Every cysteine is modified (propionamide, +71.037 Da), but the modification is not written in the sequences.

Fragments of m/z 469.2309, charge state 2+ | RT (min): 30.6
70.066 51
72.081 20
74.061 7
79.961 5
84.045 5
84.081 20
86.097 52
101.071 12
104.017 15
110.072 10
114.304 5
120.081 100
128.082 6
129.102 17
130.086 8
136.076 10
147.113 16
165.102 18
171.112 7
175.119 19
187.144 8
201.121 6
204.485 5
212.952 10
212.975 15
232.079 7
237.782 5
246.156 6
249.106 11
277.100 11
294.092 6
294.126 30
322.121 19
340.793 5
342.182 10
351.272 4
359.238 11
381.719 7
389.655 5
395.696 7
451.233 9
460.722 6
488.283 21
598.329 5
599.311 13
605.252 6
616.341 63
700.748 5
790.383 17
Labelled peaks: 175.119 y1, 246.156 y2, 359.238 y3, 488.283 y4, 616.341 y5, 790.383 y6, 395.696 y6(2+), 322.121 b2, 598.329 y5-H2O, 599.311 y5-NH3, 294.126 a2, 460.722 precursor-NH3(2+), 84.045 E-H2O immonium, 86.097 L/I immonium, 101.071 Q immonium, 120.081 F immonium
Best match: FCQELAR
Assignment confidence: firm, 99%
Molecular formula: C40H64N12O12S | Calculated monoisotopic mass: 936.4487 Da | Mass error: -1.6 ppm | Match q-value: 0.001 | Protein's organism: Bos taurus | Observed mass: 936.447 Da | Order not shown by the fragments: none

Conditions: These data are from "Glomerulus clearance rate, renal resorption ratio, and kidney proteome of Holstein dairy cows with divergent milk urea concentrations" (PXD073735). The sample was taken from Bos taurus. Recorded for this sample: strain: German Holstein; material: kidney cortex and medulla; medium: total mixed ration, 15% crude protein. Digestion: trypsin. Mass spectrometer: Q Exactive HF.